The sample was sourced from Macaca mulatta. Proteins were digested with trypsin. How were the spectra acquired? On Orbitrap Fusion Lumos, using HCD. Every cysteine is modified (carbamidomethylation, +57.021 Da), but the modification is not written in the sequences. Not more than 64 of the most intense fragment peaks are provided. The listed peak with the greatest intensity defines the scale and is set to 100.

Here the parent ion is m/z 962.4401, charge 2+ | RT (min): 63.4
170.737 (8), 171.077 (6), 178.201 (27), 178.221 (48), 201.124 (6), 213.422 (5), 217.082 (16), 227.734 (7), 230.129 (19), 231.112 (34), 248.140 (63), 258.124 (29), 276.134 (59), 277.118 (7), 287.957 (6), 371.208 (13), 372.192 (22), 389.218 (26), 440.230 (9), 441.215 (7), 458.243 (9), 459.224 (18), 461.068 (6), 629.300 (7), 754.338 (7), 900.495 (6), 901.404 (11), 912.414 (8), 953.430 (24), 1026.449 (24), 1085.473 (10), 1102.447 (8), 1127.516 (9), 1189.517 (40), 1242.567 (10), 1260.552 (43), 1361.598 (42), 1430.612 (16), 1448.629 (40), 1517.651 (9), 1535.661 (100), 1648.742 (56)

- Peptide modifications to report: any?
  No, none to report.

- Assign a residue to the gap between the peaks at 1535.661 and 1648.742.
  Gap: 113.081 | Match: leucine or isoleucine (L/I) | Residue mass: 113.084

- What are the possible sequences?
  - QFISSTAYNREGSTFES [99%]

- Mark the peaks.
  * 201.12 = int(IS)
* 217.08 = y(2)-H2O
* 248.14 = a(2)
* 258.12 = b(2)-H2O
* 276.13 = b(2)
* 277.12 = int(FE)
* 371.21 = b(3)-H2O
* 372.19 = b(3)-NH3
* 389.22 = b(3)
* 458.24 = b(4)-H2O
* 459.22 = b(4)-NH3
* 901.40 = b(16)-NH3^2
* 912.41 = y(8)
* 953.43 = precursor-H2O^2
* 1026.45 = y(9)
* 1189.52 = y(10)
* 1260.55 = y(11)
* 1361.60 = y(12)
* 1430.61 = y(13)-H2O
* 1448.63 = y(13)
* 1517.65 = y(14)-H2O
* 1535.66 = y(14)
* 1648.74 = y(15)

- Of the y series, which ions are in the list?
  y8, y9, y10, y11, y12, y13, y14 and y15.